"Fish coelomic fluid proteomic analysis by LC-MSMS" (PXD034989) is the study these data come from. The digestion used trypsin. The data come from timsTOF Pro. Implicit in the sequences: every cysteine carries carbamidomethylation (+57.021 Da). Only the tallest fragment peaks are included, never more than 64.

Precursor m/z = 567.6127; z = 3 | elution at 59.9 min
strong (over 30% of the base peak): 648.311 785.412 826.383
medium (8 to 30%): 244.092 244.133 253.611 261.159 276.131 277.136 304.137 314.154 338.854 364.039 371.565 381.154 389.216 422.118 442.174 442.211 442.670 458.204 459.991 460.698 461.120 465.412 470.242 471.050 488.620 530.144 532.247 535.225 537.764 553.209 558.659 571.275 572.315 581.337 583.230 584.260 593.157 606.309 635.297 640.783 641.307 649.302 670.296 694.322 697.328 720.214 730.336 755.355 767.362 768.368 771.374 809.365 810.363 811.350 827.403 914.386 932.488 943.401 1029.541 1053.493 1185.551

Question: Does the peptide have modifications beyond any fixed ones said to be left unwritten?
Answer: No reportable modification.

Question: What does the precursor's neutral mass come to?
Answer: From (m/z − 1.00728) × 3 we get 1699.816 Da.

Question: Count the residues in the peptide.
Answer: Length: 15 residues.

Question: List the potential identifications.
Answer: AGIFQMNIANEHMPK, probability 99%

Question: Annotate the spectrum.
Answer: 826.383 is y7, 648.311 is b6, 809.365 is y7-NH3, 389.216 is b4, 730.336 is y12^2, 470.242 is y8^2, 1053.493 is y9, 641.307 is y5, 755.355 is y6, 584.260 is y10-NH3^2

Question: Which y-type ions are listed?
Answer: y5, y6, y7, y8, y9 and y12.

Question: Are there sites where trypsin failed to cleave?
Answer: No.

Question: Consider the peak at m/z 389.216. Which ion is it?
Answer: You are looking at b4 at m/z 389.216, which corresponds to the first 4 residues (AGIF), charge 1+.

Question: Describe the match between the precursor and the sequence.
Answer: Calculated m/z: 567.6131; error: -0.7 ppm.